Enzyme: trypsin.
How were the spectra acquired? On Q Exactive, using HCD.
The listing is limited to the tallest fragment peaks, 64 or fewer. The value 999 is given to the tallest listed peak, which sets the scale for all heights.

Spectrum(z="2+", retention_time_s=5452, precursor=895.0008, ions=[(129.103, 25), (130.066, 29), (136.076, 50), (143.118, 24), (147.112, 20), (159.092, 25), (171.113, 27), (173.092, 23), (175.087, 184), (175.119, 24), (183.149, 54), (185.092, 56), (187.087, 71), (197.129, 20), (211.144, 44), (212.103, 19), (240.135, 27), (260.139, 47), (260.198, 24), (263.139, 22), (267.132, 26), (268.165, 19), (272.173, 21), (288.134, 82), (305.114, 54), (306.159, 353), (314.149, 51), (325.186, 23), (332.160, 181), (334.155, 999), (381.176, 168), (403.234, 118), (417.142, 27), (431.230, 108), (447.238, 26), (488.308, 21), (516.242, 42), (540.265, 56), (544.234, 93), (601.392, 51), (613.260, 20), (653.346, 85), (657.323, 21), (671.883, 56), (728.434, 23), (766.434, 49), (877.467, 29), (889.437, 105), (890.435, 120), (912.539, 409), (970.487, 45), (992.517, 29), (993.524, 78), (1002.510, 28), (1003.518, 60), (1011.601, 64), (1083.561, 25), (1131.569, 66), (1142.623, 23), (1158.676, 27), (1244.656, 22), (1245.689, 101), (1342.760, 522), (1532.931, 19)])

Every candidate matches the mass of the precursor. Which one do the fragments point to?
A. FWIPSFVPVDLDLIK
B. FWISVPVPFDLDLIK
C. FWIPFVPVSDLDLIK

A
A count of matched b and y ions gives 12 for A, 9 for B and 10 for C.

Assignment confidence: high, 99%
Assignments: y1-H2O (129.103) | y1 (147.112) | imm W (159.092) | internal-IP-CO (183.149) | internal-PS (185.092) | internal-VP (197.129) | internal-IP (211.144) | y2 (260.198) | a2 (306.159) | internal-PSF-H2O (314.149) | internal-PSF (332.160) | b2 (334.155) | internal-PSFV (431.230) | b3 (447.238) | y4 (488.308) | internal-PVDLD (540.265) | y5 (601.392) | internal-PVDLDL (653.346) | y12(2+) (671.883) | b7 (877.467) | y8 (912.539) | y9 (1011.601) | y10 (1158.676) | y12 (1342.760)